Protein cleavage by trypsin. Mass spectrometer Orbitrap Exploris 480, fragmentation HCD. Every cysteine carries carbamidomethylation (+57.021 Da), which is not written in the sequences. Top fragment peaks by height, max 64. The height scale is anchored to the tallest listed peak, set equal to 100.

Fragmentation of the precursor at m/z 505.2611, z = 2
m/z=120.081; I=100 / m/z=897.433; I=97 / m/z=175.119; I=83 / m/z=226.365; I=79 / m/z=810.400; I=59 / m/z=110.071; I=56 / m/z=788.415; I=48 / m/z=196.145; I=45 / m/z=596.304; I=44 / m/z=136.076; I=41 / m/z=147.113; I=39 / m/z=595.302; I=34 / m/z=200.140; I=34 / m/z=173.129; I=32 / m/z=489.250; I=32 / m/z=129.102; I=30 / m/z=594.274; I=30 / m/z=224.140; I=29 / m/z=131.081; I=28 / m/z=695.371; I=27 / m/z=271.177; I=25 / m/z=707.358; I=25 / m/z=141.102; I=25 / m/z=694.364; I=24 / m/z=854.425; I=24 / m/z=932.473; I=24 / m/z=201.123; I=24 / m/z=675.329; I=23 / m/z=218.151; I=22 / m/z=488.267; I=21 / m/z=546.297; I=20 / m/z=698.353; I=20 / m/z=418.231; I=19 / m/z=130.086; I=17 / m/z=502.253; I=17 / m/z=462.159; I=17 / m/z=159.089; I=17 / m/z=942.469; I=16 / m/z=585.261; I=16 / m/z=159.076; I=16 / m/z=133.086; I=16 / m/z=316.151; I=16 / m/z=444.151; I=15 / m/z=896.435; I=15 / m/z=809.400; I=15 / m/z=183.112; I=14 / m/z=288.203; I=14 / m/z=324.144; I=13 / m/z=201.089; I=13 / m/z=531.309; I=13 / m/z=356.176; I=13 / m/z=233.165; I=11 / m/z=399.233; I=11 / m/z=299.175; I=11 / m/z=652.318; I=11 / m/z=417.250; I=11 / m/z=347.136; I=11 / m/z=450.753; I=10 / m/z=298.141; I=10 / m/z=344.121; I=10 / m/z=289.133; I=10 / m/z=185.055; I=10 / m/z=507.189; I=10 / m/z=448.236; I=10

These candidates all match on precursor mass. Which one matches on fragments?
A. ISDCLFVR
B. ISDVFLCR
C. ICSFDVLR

Candidate B. The number of matched b and y ions is 6 for A, 8 for B and 3 for C.

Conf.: confident
Interpreted peaks:
- 120.081: immonium F
- 173.129: a2+
- 175.119: y1+
- 183.112: b2-H2O+
- 201.123: b2+
- 298.141: b3-H2O+
- 316.151: b3+
- 448.236: y3+
- 595.302: y4+
- 694.364: y5+
- 809.400: y6+
- 896.435: y7+